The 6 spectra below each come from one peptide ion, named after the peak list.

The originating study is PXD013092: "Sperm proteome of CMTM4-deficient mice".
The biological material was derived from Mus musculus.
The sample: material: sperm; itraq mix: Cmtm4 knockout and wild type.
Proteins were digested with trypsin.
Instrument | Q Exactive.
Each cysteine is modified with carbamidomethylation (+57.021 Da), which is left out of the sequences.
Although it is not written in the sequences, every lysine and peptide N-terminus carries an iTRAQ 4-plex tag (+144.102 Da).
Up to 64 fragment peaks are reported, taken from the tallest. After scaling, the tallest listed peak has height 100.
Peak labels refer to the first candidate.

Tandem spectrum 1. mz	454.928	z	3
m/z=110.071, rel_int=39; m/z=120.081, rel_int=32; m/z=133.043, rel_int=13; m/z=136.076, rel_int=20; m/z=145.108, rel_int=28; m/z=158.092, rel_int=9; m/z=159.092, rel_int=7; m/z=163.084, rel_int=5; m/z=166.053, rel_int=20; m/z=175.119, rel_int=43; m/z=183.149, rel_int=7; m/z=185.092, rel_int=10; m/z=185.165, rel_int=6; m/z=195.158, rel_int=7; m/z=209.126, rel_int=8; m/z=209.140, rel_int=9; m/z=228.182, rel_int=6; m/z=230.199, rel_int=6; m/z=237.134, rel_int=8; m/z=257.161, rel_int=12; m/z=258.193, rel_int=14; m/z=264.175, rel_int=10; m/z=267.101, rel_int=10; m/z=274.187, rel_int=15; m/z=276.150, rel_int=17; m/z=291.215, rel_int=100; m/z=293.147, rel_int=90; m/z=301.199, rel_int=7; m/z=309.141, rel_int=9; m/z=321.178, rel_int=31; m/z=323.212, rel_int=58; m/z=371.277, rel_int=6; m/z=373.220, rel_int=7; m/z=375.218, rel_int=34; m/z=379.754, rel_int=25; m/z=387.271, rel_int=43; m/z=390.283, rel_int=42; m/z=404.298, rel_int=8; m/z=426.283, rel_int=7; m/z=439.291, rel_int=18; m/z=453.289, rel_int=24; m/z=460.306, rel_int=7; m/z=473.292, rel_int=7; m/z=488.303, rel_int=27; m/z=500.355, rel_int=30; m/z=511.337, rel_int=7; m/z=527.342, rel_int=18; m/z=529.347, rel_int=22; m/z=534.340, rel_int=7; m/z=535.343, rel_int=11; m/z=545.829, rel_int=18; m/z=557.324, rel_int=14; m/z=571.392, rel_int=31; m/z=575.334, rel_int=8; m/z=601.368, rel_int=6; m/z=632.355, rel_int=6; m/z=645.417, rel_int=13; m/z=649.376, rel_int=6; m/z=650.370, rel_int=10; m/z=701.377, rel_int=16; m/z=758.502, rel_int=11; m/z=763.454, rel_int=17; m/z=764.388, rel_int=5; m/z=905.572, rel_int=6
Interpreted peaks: {"175.12": "y1 +R", "274.19": "y2 +V", "387.27": "y3 +I", "500.36": "y4 +I", "571.39": "y5 +A", "276.15": "b1 +M", "375.22": "b2 +V", "488.30": "b3 +L", "575.33": "b4 +S", "632.36": "b5 +G", "158.09": "y1-17", "257.16": "y2-17", "557.32": "b4-18", "460.31": "a3", "133.04": "imm C(cam)", "145.11": "tag ion"}
Peptide call: MVLSGCAIIVR, probability 0.99
Molecular formula: C56[13C]3H107N16[15N]O15S2; Measured neutral mass: 1361.762 Da

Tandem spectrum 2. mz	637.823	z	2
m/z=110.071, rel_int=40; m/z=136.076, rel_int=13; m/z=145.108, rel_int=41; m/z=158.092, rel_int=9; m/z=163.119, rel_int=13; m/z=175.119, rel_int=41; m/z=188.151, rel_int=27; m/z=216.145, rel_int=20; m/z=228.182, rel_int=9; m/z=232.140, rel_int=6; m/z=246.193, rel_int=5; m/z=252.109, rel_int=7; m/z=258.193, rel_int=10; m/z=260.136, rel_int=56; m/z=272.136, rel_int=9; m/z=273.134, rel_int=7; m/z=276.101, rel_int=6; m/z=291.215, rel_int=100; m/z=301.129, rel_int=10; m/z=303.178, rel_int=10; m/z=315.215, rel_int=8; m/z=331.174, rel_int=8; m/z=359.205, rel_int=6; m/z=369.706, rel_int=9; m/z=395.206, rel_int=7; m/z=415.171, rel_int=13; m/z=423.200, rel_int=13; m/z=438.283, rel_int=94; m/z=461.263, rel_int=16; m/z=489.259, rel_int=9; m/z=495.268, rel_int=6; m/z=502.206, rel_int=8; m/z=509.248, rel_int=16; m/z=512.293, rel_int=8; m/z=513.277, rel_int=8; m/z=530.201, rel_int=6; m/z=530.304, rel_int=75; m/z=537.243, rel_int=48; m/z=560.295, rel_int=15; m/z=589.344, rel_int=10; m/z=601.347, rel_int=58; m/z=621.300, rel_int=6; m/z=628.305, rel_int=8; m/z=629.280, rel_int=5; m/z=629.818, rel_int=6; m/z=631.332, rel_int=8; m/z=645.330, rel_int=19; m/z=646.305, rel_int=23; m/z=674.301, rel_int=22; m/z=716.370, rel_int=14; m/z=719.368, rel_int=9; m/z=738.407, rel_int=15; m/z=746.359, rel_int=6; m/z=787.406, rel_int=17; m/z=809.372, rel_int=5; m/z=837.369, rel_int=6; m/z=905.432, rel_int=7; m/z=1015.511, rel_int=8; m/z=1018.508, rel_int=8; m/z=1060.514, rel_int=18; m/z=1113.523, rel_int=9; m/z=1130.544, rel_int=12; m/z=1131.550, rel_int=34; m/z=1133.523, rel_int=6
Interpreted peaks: {"291.22": "y1 +K", "438.28": "y2 +F", "601.35": "y3 +Y", "738.41": "y4 +H", "369.71": "y4(2+)", "1015.51": "y6 +YN", "260.14": "b1 +D", "423.20": "b2 +Y", "537.24": "b3 +N", "674.30": "b4 +H", "837.37": "b5 +Y", "232.14": "a1", "395.21": "a2", "509.25": "a3", "646.31": "a4", "809.37": "a5", "252.11": "int. NH", "273.13": "int. HY-28", "301.13": "int. HY", "415.17": "int. YNH", "110.07": "imm H", "136.08": "imm Y", "145.11": "tag ion"}
Peptide call: DYNHYFK, probability 0.99
Molecular formula: C55[13C]6H83N13[15N]2O15; Measured neutral mass: 1273.631 Da

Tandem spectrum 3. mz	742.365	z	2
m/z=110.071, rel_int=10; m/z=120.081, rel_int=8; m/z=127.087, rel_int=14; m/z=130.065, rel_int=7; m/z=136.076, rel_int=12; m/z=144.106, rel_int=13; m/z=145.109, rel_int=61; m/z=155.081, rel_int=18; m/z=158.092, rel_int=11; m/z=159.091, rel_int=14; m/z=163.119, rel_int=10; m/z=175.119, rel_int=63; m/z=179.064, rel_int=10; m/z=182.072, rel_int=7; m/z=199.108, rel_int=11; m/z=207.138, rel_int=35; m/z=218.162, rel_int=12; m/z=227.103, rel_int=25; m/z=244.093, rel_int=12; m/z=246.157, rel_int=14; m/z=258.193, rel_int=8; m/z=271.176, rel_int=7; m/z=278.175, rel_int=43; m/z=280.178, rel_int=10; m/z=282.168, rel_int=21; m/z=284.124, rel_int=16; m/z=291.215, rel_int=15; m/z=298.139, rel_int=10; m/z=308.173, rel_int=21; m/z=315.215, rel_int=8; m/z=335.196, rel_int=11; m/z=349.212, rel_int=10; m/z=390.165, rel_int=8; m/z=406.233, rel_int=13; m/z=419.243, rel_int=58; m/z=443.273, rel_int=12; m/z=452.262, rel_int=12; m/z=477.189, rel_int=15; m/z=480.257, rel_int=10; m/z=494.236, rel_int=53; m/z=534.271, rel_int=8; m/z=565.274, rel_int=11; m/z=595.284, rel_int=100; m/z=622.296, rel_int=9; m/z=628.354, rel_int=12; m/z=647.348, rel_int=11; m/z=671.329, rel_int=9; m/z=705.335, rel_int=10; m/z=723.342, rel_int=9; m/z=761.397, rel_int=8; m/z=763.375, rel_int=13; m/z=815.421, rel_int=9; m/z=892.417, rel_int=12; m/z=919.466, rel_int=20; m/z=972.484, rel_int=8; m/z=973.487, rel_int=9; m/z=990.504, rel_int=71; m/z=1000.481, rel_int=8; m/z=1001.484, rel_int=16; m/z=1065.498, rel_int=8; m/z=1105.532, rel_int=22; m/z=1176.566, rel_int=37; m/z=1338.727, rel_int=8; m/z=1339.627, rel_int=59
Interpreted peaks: {"175.12": "y1 +R", "419.24": "y3 +ML", "534.27": "y4 +D", "761.40": "y6 +VQ", "919.47": "y8 +GT", "990.50": "y9 +A", "1105.53": "y10 +D", "1176.57": "y11 +A", "308.17": "b1 +Y", "494.24": "b3 +AD", "565.27": "b4 +A", "622.30": "b5 +G", "723.34": "b6 +T", "1065.50": "b9 +VQD", "158.09": "y1-17", "271.18": "y2-17", "705.34": "b6-18", "280.18": "a1", "244.09": "int. DAG", "136.08": "imm Y", "145.11": "tag ion"}
Peptide call: YADAGTVQDMLR, probability 0.90
Molecular formula: C60[13C]3H102N17[15N]O21S; Measured neutral mass: 1482.715 Da

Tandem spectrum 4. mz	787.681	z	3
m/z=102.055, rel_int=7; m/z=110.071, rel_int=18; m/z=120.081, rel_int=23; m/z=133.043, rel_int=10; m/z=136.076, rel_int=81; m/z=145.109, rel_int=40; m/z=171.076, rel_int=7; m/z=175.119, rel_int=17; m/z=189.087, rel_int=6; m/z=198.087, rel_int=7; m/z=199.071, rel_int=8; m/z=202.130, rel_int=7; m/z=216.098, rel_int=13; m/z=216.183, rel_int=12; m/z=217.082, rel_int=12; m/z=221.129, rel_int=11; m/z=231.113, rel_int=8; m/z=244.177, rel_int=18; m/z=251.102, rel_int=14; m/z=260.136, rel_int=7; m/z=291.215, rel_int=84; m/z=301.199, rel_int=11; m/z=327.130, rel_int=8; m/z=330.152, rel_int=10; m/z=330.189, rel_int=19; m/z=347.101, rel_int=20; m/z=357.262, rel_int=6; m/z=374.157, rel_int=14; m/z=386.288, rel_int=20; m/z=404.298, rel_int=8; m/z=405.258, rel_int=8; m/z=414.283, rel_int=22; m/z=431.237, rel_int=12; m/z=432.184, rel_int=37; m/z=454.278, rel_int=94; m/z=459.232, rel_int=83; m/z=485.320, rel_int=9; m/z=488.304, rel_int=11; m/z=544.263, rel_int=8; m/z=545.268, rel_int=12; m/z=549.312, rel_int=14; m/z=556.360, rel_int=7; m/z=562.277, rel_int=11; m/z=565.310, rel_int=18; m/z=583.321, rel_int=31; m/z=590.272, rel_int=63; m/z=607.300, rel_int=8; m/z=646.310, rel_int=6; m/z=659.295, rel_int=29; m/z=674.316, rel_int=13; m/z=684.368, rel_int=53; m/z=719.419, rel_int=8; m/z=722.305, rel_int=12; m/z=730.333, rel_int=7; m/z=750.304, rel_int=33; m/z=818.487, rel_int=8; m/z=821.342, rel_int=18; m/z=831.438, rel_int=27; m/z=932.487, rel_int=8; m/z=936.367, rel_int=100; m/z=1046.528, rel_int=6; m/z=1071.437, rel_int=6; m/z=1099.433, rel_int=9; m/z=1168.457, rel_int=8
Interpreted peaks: {"291.22": "y1 +K", "454.28": "y2 +Y", "583.32": "y3 +E", "684.37": "y4 +T", "831.44": "y5 +F", "932.49": "y6 +T", "1046.53": "y7 +N", "202.13": "b1 +G", "330.19": "b2 +Q", "459.23": "b3 +E", "590.27": "b4 +M", "750.30": "b5 +C", "821.34": "b6 +A", "936.37": "b7 +D", "1099.43": "b8 +Y", "565.31": "y3-18", "1168.46": "b9-18", "431.24": "a3", "562.28": "a4", "722.31": "a5", "1071.44": "a8", "189.09": "int. SE-28", "198.09": "int. NT-18", "199.07": "int. SE-18", "216.10": "int. NT", "217.08": "int. SE", "251.10": "int. YS", "347.10": "int. CAD", "102.06": "imm E", "120.08": "imm F", "133.04": "imm C(cam)", "136.08": "imm Y", "145.11": "tag ion"}
Peptide call: GQEMCADYSENTFTEYK, probability 0.99
Molecular formula: C95[13C]6H149N23[15N]2O36S2; Measured neutral mass: 2360.021 Da

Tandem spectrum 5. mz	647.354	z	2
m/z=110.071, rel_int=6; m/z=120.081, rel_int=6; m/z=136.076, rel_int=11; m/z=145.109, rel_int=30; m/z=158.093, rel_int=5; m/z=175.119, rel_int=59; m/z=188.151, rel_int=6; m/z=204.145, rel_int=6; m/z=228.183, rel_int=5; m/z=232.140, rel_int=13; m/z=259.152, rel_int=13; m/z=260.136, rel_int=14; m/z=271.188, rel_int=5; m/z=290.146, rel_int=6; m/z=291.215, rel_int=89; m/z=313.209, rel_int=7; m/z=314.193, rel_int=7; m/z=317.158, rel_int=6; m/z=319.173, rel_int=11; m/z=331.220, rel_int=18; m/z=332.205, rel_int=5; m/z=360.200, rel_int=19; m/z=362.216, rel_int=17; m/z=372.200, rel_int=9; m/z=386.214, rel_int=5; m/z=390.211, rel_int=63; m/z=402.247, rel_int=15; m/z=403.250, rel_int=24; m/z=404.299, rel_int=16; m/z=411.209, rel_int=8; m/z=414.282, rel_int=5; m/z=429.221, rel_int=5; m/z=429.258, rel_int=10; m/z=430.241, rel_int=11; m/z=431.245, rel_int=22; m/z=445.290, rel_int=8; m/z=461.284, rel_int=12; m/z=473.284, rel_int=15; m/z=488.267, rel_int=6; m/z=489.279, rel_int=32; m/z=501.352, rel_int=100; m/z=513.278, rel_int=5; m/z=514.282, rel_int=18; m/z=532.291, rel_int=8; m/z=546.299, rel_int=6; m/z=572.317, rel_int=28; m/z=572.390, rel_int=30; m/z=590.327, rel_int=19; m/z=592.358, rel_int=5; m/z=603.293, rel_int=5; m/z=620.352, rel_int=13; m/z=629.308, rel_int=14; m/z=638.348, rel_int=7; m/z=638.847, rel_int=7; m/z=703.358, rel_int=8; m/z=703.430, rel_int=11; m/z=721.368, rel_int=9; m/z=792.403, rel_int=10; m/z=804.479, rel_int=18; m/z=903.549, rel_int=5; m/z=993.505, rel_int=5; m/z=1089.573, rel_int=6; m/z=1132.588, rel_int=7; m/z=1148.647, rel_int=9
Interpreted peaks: {"175.12": "y1 +R", "331.22": "y2 +R", "259.15": "b1 +N", "360.20": "b2 +T", "473.28": "b3 +L", "620.35": "b4 +F", "158.09": "y1-17", "313.21": "y2-18", "314.19": "y2-17", "429.22": "y3-17", "332.21": "a2", "445.29": "a3", "592.36": "a4", "638.35": "prec-18(2+)", "638.85": "prec-17(2+)", "120.08": "imm F", "145.11": "tag ion"}
Peptide call: NTLFIDDRR, probability 0.99
Molecular formula: C53[13C]3H92N17[15N]O17; Measured neutral mass: 1292.693 Da

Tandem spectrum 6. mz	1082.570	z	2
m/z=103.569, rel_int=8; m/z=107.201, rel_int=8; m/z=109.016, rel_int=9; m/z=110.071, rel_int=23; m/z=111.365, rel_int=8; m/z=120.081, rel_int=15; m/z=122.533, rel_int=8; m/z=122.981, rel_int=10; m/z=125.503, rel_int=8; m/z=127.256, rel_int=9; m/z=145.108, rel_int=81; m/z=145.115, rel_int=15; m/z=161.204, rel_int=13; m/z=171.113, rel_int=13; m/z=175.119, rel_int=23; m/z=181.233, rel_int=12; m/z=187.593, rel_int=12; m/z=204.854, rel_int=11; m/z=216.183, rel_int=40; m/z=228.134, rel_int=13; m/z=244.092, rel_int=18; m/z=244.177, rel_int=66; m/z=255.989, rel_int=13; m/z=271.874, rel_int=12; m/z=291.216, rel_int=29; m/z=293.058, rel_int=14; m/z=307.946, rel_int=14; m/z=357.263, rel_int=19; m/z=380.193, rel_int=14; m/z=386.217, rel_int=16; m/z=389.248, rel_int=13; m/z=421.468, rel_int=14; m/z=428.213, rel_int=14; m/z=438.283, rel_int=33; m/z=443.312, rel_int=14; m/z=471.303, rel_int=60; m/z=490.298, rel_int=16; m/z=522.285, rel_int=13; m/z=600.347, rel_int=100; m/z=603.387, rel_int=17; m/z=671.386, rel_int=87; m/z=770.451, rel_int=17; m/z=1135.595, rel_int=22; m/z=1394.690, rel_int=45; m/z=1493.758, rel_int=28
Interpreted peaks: {"175.12": "y1 +R", "389.25": "y3 +LT", "490.30": "y4 +T", "603.39": "y5 +I", "1135.60": "y9", "1394.69": "y12 +GAM", "1493.76": "y13 +V", "244.18": "b1 +V", "357.26": "b2 +L", "471.30": "b3 +N", "600.35": "b4 +E", "671.39": "b5 +A", "770.45": "b6 +V", "216.18": "a1", "443.31": "a3", "171.11": "int. AV", "228.13": "int. LN", "244.09": "int. NE", "428.21": "int. LNEA", "110.07": "imm H", "145.11": "tag ion"}
Peptide call: VLNEAVGAMMYHTITLTR, probability 0.99
Molecular formula: C92[13C]3H158N25[15N]O27S2; Measured neutral mass: 2163.125 Da